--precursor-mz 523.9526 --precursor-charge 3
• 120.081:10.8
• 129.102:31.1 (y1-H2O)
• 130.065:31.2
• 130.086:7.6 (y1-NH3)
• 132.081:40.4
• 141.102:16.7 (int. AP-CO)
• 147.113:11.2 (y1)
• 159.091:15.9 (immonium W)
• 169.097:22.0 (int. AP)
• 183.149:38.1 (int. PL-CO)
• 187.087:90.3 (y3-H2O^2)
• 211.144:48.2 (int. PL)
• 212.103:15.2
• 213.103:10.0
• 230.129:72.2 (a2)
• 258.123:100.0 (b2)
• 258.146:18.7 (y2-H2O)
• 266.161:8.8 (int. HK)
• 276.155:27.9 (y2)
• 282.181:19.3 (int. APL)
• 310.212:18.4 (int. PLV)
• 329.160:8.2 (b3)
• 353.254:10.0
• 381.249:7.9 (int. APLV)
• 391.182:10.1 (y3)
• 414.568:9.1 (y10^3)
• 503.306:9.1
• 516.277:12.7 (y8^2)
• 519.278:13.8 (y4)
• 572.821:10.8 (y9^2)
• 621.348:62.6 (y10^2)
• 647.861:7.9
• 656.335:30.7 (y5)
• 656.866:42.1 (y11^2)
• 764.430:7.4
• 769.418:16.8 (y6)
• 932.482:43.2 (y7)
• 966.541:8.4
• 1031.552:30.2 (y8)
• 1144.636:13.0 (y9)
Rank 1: AWAPLVYLHKDEK (99%)
Error: +0.5 ppm
Backbone bonds with an ion: 11 of 12
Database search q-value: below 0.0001
Protein: Peptidoglycan binding-like domain-containing protein (NEMVEDRAFT_v1g214361, A7SM14)
Residues: 100-112
Measured neutral mass: 1568.836 Da
Order taken from the database: A1-W2

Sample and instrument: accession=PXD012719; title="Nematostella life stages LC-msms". Species: Nematostella vectensis. Eggs dejellied with cysteine; lysis in 8 M urea/ammonium bicarbonate, DTT/iodoacetamide, trypsin digestion, C18 StageTip desalting; nanoUHPLC 180-min gradient on 50 cm PepMap C18, Q Exactive Plus, data-dependent top-15 HCD. The proteins were cleaved with trypsin. These are HCD spectra.